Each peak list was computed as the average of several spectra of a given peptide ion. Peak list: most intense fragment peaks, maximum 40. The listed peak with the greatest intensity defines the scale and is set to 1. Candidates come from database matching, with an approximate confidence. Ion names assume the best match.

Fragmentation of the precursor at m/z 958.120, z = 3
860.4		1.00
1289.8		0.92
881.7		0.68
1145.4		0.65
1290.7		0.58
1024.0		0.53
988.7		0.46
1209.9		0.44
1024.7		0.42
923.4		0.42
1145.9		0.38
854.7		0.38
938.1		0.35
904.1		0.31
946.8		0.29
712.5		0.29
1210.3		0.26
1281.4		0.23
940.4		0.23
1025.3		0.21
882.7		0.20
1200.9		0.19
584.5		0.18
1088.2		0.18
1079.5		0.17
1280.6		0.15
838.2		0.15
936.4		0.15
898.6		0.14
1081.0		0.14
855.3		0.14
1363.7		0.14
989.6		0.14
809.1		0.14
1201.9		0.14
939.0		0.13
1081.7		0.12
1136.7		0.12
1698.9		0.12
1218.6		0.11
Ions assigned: 584.5 [y5], 712.5 [y6], 1218.6 [y10], 838.2 [y14^2], 881.7 [y15^2], 938.1 [y16^2], 988.7 [y17^2], 1088.2 [y19^2], 1209.9 [y21^2], 1289.8 [y22^2], 860.4 [y22^3], 904.1 [y23^3], 1081.0 [b18^2], 1363.7 [b23^2], 1079.5 [y19-H2O^2 or y19-NH3^2], 1145.4 [y20^2 or b19^2]
Candidate: YMC(cam)ENQATISSKLQAC(cam)C(cam)DKPVLQK 99%
Molecular formula: C119H198N34O40S4 | Taxon: Rattus norvegicus | Residues whose order the peaks leave open: E4-N5, Q6-A7, S11-Q14, A15-D18, P20-Q23

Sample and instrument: The sample material stems from Rattus norvegicus. Peptide fragmentation: CID. Fragment masses are of low resolution, good to about 0.5 m/z.